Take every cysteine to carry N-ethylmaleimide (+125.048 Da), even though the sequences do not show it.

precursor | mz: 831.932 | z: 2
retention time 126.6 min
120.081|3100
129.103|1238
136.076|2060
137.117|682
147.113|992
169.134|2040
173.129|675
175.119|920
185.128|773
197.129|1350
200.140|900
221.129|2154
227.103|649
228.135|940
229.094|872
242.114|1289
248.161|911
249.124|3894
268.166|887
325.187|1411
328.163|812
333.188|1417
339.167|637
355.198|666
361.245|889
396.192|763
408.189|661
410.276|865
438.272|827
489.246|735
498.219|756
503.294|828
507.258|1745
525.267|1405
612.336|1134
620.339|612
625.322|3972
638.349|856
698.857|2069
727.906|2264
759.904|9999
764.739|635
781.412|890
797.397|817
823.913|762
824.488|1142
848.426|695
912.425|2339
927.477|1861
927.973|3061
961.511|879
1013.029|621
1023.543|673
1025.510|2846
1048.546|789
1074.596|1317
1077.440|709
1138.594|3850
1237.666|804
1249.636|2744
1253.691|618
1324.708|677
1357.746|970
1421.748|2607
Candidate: SGPPSVLIDM[Oxidation]FGISAR (confident)
Formula: C73H119N19O23S
Theoretical neutral mass: 1661.8447 Da
Protein match: transketolase (Tkt, Q9VHN7)
Organism: Drosophila melanogaster
Ions assigned:
120.081|3100 immonium F
129.103|1238 none
136.076|2060 none
137.117|682 none
147.113|992 none
169.134|2040 none
173.129|675 none
175.119|920 y1
185.128|773 none
197.129|1350 none
200.140|900 none
221.129|2154 none
227.103|649 none
228.135|940 none
229.094|872 none
242.114|1289 b3
248.161|911 none
249.124|3894 none
268.166|887 none
325.187|1411 none
328.163|812 none
333.188|1417 y3
339.167|637 b4
355.198|666 none
361.245|889 none
396.192|763 none
408.189|661 b5-18
410.276|865 none
438.272|827 none
489.246|735 none
498.219|756 none
503.294|828 y5
507.258|1745 b6-18
525.267|1405 b6
612.336|1134 none
620.339|612 b7-18
625.322|3972 none
638.349|856 b7
698.857|2069 none
727.906|2264 y14-64^2
759.904|9999 y14^2
764.739|635 none
781.412|890 none
797.397|817 y7
823.913|762 none
824.488|1142 none
848.426|695 y8-64
912.425|2339 y8
927.477|1861 none
927.973|3061 none
961.511|879 y9-64
1013.029|621 none
1023.543|673 none
1025.510|2846 y9
1048.546|789 none
1074.596|1317 y10-64
1077.440|709 none
1138.594|3850 y10
1237.666|804 y11
1249.636|2744 none
1253.691|618 none
1324.708|677 none
1357.746|970 y13-64
1421.748|2607 y13

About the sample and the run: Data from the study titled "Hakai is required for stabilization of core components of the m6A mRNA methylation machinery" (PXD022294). Source organism: Drosophila melanogaster. The digesting enzyme was trypsin. Recorded with HCD fragmentation (instrument: Q Exactive Plus).